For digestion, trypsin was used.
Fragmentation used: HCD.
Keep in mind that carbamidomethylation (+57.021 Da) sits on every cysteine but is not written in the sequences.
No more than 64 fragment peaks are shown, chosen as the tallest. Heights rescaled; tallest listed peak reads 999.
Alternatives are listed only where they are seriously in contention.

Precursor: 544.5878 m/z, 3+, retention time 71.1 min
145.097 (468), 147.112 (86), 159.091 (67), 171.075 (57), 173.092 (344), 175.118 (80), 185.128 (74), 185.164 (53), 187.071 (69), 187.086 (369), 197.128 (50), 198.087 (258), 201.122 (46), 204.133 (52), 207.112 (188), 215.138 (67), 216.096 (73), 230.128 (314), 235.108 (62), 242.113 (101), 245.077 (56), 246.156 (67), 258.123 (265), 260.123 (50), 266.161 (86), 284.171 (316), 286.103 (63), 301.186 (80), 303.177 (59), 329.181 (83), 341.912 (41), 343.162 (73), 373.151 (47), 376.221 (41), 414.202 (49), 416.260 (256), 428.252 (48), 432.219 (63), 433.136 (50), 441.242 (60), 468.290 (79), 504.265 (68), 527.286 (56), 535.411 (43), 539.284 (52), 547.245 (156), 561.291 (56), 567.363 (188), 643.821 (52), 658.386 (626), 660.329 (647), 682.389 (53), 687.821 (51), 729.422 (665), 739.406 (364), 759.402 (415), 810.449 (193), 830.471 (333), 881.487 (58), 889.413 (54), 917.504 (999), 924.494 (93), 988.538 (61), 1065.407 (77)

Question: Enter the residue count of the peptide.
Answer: Peptide length = 15 residues.

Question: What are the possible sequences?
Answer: AWDSTM(ox)NAGDVALHK
Chance of being right: 99%
Lower-ranked matches: -

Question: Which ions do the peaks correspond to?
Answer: 739.406 (y7), 284.171 (y2), 230.128 (a2), 258.123 (b2), 810.449 (y8), 567.363 (y5), 924.494 (y9), 147.112 (y1), 266.161 (y2-H2O), 468.290 (y4), 1065.407 (b10), 343.162 (internal AGDV), 159.091 (immonium W), 682.389 (y6), 687.821 (y13(2+)), 373.151 (b3)
Probably mixed in: TASTALEGIAR, charge 2, m/z 545.30; its peaks: 173.092 (b2), 175.118 (y1), 246.156 (y2), 260.123 (b3), 416.260 (y4), 658.386 (y6), 729.422 (y7), 830.471 (y8), 917.504 (y9), 988.538 (y10)